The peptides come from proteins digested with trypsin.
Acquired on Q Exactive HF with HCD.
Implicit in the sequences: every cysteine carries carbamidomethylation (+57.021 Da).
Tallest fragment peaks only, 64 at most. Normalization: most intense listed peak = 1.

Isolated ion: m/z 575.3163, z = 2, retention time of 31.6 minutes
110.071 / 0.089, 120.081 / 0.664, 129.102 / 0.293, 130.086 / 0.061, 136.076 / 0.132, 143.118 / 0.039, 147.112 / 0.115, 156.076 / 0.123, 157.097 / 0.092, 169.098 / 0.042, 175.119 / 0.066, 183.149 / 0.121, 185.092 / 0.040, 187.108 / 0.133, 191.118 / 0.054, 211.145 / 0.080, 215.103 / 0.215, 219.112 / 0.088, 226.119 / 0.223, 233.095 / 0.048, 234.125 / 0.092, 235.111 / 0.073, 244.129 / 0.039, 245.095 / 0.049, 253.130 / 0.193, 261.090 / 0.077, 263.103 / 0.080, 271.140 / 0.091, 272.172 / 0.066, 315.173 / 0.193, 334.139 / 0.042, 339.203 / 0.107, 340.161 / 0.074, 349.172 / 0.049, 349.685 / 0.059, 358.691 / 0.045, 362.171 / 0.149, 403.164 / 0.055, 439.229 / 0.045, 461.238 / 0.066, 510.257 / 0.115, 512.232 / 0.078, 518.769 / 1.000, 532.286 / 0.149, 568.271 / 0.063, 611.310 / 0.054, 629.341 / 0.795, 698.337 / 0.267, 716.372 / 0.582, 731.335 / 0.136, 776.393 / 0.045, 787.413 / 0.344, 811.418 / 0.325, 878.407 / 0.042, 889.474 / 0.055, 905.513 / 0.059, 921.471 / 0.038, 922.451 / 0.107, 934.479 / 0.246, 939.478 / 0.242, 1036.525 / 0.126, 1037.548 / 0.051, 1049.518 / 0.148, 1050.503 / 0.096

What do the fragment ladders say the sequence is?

The precursor appears at m/z 575.3163 with charge 2+; its neutral mass is 1148.618 Da.

y-ion series, C-terminus onward, starting at 19.018 (water plus a proton):
y1 147.112: +128.094 = K
y3 349.172: +202.060 = a gap that fits A + M, or D + S (order open)
y4 512.232: +163.060 = Y
y5 611.310: +99.078 = V
y6 698.337: +87.027 = S
y7 811.418: +113.081 = L/I
y8 939.478: +128.060 = Q
y9 1036.525: +97.047 = P
Remaining mass between the last y ion and MH+: 113.10 = L/I

b fragments, read from the N-terminus, starting with one proton (1.007):
b2 211.145: +210.138 = a gap that fits L/I + P (order open)
b3 339.203: +128.058 = Q

From these steps alone: LPQLSVY[gap 202.060]K. L is written for L/I.

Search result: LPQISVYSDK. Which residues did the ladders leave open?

SD weighs 202.059, for the gap of 202.060.
Its calculated mass is 1148.608 Da, and the precursor gives 1148.618.

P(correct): 0.90
Ions assigned:
y1-H2O: 129.10
y1-NH3: 130.09
Y immonium: 136.08
y1: 147.11
a2: 183.15
b2: 211.15
y2-H2O: 244.13
b3: 339.20
y3: 349.17
y8-H2O^2: 461.24
y9-NH3^2: 510.26
y4: 512.23
y9^2: 518.77
y5: 611.31
y6: 698.34
y7: 811.42
y8-H2O: 921.47
y8-NH3: 922.45
y8: 939.48
y9: 1036.53
Probable second peptide in the scan: VDFASPPYPR (2+, m/z 574.79): y1 175.12, b2 215.10, y2 272.17, b3 362.17, y4 532.29, y5 629.34, y6 716.37, y7 787.41, y8 934.48